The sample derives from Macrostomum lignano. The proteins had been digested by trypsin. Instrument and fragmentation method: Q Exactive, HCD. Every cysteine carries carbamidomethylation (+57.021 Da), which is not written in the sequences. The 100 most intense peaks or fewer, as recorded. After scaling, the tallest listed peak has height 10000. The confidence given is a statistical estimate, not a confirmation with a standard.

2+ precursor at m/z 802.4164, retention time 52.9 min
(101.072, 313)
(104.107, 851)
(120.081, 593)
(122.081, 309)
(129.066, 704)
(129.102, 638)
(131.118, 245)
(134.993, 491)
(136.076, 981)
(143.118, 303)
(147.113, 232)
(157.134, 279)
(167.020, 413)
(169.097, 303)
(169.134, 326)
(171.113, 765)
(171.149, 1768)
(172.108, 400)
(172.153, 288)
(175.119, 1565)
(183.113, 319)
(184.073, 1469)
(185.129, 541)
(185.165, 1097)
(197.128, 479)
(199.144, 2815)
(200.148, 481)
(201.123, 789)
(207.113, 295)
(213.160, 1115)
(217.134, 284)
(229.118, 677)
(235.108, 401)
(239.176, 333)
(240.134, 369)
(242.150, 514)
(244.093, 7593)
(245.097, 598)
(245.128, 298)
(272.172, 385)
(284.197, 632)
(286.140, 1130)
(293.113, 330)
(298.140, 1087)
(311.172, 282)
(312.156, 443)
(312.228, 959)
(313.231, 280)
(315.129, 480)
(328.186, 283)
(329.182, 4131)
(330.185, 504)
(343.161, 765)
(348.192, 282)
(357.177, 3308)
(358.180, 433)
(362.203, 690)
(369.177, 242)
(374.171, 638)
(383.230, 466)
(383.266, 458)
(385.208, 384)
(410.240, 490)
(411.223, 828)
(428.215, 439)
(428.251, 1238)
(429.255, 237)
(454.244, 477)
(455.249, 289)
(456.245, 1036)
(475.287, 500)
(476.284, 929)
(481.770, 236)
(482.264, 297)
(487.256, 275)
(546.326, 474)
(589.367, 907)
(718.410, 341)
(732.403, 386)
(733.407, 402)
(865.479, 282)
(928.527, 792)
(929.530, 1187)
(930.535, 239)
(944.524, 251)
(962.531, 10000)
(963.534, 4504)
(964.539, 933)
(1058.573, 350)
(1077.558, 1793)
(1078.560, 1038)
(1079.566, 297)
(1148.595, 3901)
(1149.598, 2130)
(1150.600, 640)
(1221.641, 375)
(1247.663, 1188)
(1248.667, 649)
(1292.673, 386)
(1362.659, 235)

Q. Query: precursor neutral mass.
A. 1602.818 Da = 2 × (m/z − 1.00728).

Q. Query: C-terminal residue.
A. It is arginine (R).

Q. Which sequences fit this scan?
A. AGDLVADPFEISTIR (fairly high, 90%)

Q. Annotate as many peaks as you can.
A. 962.531 (y8+), 244.093 (b3+), 963.534 (y8+ isotope), 329.182 (a4+), 1148.595 (y10+), 357.177 (b4+), 1149.598 (y10+ isotope), 1077.558 (y9+), 175.119 (y1+), 428.251 (a5+), 1247.663 (y11+), 286.140 (GDL internal), 213.160 (LV internal), 185.165 (LV-CO internal), 1078.560 (y9+ isotope), 456.245 (b5+), 964.539 (y8+ 2nd isotope), 476.284 (y4+), 589.367 (y5+), 201.123 (IS internal), 171.113 (VA internal), 129.066 (b2+), 229.118 (DL internal), 1248.667 (y11+ isotope), 1150.600 (y10+ 2nd isotope), 374.171 (PFE internal), 284.197 (LVA internal), 245.097 (b3+ isotope), 120.081 (imm. F), 330.185 (a4+ isotope), 358.180 (b4+ isotope), 385.208 (GDLV internal), 718.410 (y6+), 183.113 (IS-H2O internal), 101.072 (a2+), 143.118 (VA-CO internal), 245.128 (PF internal), 1079.566 (y9+ 2nd isotope), 217.134 (PF-CO internal), 328.186 (DLV internal), 865.479 (y7+), 487.256 (PFEI internal), 944.524 (y8-H2O+), 429.255 (a5+ isotope), 481.770 (y8++)

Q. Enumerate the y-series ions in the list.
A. y1, y4, y5, y6, y7, y8, y9, y10 and y11.

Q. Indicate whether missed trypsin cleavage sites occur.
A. Missed sites: 0.